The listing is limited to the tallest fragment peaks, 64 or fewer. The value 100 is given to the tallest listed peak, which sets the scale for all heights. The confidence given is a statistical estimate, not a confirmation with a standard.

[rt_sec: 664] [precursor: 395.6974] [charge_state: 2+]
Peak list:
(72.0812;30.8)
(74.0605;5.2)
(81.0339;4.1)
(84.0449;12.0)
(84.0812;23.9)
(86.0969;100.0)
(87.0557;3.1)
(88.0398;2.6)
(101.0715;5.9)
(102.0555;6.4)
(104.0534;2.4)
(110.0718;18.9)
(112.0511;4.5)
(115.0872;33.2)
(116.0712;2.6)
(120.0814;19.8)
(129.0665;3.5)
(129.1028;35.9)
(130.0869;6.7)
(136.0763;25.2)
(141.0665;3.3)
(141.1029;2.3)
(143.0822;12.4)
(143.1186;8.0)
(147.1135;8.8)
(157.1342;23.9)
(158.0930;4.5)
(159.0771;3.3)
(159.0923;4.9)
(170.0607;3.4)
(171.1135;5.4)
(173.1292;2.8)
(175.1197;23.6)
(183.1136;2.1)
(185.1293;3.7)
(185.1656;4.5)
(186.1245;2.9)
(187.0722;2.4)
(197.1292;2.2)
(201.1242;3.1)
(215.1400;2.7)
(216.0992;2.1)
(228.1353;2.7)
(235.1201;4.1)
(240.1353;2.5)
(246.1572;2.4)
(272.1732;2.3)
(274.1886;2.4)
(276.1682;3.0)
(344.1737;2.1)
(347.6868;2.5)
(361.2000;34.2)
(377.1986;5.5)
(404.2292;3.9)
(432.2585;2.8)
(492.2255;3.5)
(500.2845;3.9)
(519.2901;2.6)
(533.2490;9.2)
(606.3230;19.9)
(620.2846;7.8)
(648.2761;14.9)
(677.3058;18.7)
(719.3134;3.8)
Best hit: LGGADMAR (0.99)
Formula: C31H55N11O11S; Cleavages seen: 7 of 7; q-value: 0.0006
Fragment ions:
86.0969,imm(L/I)
88.0398,imm(D)
104.0534,imm(M)
143.1186,a2
158.0930,y1-NH3
171.1135,b2
175.1197,y1
228.1353,b3
246.1572,y2
377.1986,y3
492.2255,y4
620.2846,y6
677.3058,y7

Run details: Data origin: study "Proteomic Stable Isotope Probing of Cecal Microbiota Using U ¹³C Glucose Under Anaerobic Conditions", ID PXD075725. Proteins extracted from anaerobic cultures, FASP trypsin digestion (30 kDa filters), desalted; 1 µg peptides on XSelect CSH C18 nanoLC, 90 min gradient, Orbitrap Fusion DDA, HCD MS2 at 30,000 resolution, 5 m/z isolation window. Conditions of this sample: organism: mouse cecal microbiota; treatment: 100% U-13C glucose labelling; medium: deoxygenated M9 medium with 0.3 g/L sodium thioglycolate; setting: anaerobic incubation. Proteolysis was carried out with trypsin. The mass spectrometer used was Orbitrap Fusion Lumos, with HCD as the fragmentation method.